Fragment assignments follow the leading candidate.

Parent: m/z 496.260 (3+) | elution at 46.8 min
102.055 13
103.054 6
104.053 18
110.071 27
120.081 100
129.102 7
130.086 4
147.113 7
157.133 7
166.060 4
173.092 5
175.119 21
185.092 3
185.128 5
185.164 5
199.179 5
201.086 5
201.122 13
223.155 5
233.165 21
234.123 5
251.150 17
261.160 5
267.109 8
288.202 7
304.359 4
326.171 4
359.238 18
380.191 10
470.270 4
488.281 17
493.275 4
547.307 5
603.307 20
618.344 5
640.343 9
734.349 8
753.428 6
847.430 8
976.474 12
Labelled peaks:
175.119	y1
288.202	y2
359.238	y3
488.281	y4
603.307	y5
734.349	y6
847.430	y7
976.474	y8
261.160	b2
640.343	b5
753.428	b6
470.270	y4-H2O
233.165	a2
157.133	int AI-CO
173.092	int EA-CO
185.128	int AI
201.086	int EA
223.155	int LH-CO
251.150	int LH
267.109	int HE
380.191	int LHE
493.275	int LLHE
102.055	Imm-E
104.053	Imm-M
110.071	Imm-H
120.081	Imm-F
First choice: FLLHELMDEAIR
Confidence: 99%
Mods: none
Formula: C67H107N17O19S
Monoisotopic mass: 1485.7650 Da
Explained intensity: 83%
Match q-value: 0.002
Precursor neutral mass: 1485.758 Da
Residues whose order the peaks leave open: F1-L2, L3-H4

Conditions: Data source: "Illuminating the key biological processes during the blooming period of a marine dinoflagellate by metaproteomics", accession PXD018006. The specimen is from Prorocentrum donghaiense. The sample: material: cells (field phytoplankton); setting: coastal sea, dinoflagellate bloom area; extract: tryptic peptides, high-pH reversed-phase fraction. enzyme=trypsin. Fragmentation: HCD; instrument: Q Exactive HF.